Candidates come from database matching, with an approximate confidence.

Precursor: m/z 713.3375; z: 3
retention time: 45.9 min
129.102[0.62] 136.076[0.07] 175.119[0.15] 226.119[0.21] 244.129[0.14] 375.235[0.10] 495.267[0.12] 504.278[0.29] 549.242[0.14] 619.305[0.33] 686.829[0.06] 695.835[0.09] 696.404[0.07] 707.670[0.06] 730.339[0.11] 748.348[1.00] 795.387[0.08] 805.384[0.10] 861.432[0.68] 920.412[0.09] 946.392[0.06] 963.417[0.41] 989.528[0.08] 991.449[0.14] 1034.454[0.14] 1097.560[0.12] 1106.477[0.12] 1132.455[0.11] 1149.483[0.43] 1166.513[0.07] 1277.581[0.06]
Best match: (carb)-DAYRPTTDADKIEDEVTR
Estimated probability: 99%
Other possibilities: nothing close
Modified residues: carbamylation on the N-terminus
Formula: C88H140N26O36
Precursor mass error: -0.8 ppm
Share of listed intensity explained: 75%
Protein: Microtubule-actin cross-linking factor 1, isoforms 6/7 (MACF1, O94854)
Protein positions: 3238-3255
Neutral mass: 2136.991 Da
Order not shown by the fragments: D1-R4, P5-D8, V16-T17
Identified fragments: 748.348 -> y6; 861.432 -> y7; 1149.483 -> b10; 963.417 -> b8; 619.305 -> y5; 504.278 -> y4; 175.119 -> y1; 244.129 -> y4-NH3++; 549.242 -> b4; 1034.454 -> b9; 495.267 -> y8++; 730.339 -> y6-H2O; 1132.455 -> b10-NH3; 375.235 -> y3; 695.835 -> b12++; 989.528 -> y8; 795.387 -> y14++; 136.076 -> imm. Y; 946.392 -> b8-NH3; 707.670 -> precursor-NH3+++; 1277.581 -> b11; 686.829 -> b12-H2O++

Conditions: The sample is from Homo sapiens. Sample details: clinical group: histologically normal; time: adult; material: CD4+ T cells; extract: basic reversed-phase peptide fractionation; method: basic reversed-phase fractionation, LTQ Orbitrap Elite; fraction: 06. The protein sample was treated with trypsin for digestion. Fragmentation was done with HCD.